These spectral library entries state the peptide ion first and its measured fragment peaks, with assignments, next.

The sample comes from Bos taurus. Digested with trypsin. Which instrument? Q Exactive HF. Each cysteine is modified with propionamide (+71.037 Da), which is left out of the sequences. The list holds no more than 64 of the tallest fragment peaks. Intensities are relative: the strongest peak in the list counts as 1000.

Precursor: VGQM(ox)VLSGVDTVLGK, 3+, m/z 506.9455
m/z:110.071, rel_int:534
m/z:120.081, rel_int:374
m/z:123.766, rel_int:171
m/z:129.102, rel_int:845, assignment:a2
m/z:136.075, rel_int:546
m/z:147.112, rel_int:298, assignment:y1
m/z:157.133, rel_int:317
m/z:175.118, rel_int:252
m/z:201.125, rel_int:301, assignment:LS internal
m/z:204.134, rel_int:705, assignment:y2
m/z:213.160, rel_int:230, assignment:VL internal
m/z:215.138, rel_int:181
m/z:252.134, rel_int:278
m/z:298.141, rel_int:258
m/z:303.546, rel_int:262
m/z:317.217, rel_int:357, assignment:y3
m/z:432.189, rel_int:611, assignment:b4
m/z:452.731, rel_int:177
m/z:467.258, rel_int:269, assignment:b5-CH4SO
m/z:517.333, rel_int:299, assignment:y5
m/z:531.260, rel_int:715, assignment:b5
m/z:632.360, rel_int:1000, assignment:y6
m/z:788.444, rel_int:254, assignment:y8
m/z:875.480, rel_int:379, assignment:y9
m/z:876.526, rel_int:229
m/z:945.940, rel_int:258
m/z:1132.143, rel_int:216
m/z:1274.443, rel_int:216
m/z:1559.479, rel_int:200
Conf.: very strong